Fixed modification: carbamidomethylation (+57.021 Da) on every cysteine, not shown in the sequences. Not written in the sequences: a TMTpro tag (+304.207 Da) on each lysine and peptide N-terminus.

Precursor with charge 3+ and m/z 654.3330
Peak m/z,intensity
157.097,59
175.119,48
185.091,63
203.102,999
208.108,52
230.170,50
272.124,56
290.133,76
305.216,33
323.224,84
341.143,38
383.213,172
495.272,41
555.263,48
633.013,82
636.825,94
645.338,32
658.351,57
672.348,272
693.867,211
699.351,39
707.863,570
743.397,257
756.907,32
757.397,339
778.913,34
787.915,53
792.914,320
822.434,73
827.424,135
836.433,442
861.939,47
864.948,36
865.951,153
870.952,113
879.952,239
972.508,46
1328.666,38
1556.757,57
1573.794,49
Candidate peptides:
  GEAAAERPGEAAVASSPS, very strong, 99%
PTMs: only the fixed ones
Elemental formula: C75[13C]7H134N22[15N]2O31
Calculated mass: 1959.9822 Da
Intensity explained: 69%
Cleavages seen: 9 of 17
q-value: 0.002
Source protein: Myristoylated alanine-rich C-kinase substrate (MARCKS, P29966)
Residues: 12-29
Species: Homo sapiens
Measured neutral mass: 1959.977 Da
Peptide ends: one end was not made by the enzyme
Order taken from the database: G1-A4, A5-R7, P8-E10, P17-S18
Fragment annotation: 203.10 is y2 +PS | 290.13 is y3 +S | 1328.67 is y14 | 495.27 is b7++ | 636.83 is b10++ +PGE | 672.35 is b11++ +A | 707.86 is b12++ +A | 757.40 is b13++ +V | 792.91 is b14++ +A | 836.43 is b15++ +S | 879.95 is b16++ +S | 185.09 is y2-H2O | 272.12 is y3-H2O | 972.51 is b7-NH3 | 699.35 is b12-NH3++ | 827.42 is b15-H2O++ | 870.95 is b16-H2O++ | 305.22 is whole tag

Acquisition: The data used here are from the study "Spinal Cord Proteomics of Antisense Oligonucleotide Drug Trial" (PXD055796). Sample species: Homo sapiens. Sample conditions: run type: fraction series; material: spinal cord tissue; extract: high-pH reversed-phase peptide fraction; fraction: 25. Proteins were cut into peptides with trypsin. Instrument: Orbitrap Astral, HCD.